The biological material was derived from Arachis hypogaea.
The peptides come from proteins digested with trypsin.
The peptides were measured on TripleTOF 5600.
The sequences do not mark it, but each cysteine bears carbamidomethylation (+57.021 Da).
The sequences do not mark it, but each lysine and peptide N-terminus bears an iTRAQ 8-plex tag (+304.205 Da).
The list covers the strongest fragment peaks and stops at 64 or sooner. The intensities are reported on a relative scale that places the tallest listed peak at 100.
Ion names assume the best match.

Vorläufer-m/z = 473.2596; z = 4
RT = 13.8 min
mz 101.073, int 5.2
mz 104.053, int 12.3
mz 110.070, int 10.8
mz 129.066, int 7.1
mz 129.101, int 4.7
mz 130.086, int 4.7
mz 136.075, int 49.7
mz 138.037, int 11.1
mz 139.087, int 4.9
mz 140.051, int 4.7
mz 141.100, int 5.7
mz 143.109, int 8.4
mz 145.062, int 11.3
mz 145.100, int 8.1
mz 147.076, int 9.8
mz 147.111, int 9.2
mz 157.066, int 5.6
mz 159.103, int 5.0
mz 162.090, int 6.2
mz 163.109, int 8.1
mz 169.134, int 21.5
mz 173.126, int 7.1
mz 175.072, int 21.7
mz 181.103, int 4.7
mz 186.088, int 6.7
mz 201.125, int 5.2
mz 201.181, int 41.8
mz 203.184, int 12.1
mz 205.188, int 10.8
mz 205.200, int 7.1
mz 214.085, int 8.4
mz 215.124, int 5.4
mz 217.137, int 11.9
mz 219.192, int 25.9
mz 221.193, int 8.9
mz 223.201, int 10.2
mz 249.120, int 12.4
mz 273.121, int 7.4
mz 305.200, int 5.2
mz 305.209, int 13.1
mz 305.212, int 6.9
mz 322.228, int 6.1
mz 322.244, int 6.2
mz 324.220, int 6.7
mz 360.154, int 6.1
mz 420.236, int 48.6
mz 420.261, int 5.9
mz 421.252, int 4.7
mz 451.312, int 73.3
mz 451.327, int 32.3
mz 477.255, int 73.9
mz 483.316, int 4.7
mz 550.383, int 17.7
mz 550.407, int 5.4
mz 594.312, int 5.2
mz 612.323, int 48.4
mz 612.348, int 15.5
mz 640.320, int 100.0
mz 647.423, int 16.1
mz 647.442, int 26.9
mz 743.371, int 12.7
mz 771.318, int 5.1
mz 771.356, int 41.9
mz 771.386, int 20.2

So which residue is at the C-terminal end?
Lysine (K)

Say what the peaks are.
imm. Q at 101.07 | imm. M at 104.05 | imm. Y at 136.08 | int(SG) at 145.06 | int(SS-CO) at 147.08 | int(IS-CO) at 173.13 | int(SS) at 175.07 | int(GQ) at 186.09 | int(IS) at 201.13 | int(SGQ) at 273.12 | intact tag at 305.21 | y3++ at 324.22 | b1+ at 420.24 | y1+ at 451.31 | b2+ at 477.26 | y2+ at 550.38 | a3+ at 612.32 | b3+ at 640.32 | y3+ at 647.44 | a4+ at 743.37 | b4+ at 771.36

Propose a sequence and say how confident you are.
DGYMISSGQPVK
Confidence: very high, 99%

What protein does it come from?
Small ribosomal subunit protein uS3 C-terminal domain-containing protein (Ahy_B05g076660, A0A444Z3Q4), residues 203 to 214; the same sequence is also encoded elsewhere (other genes: 5).

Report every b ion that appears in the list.
b1, b2, b3 and b4.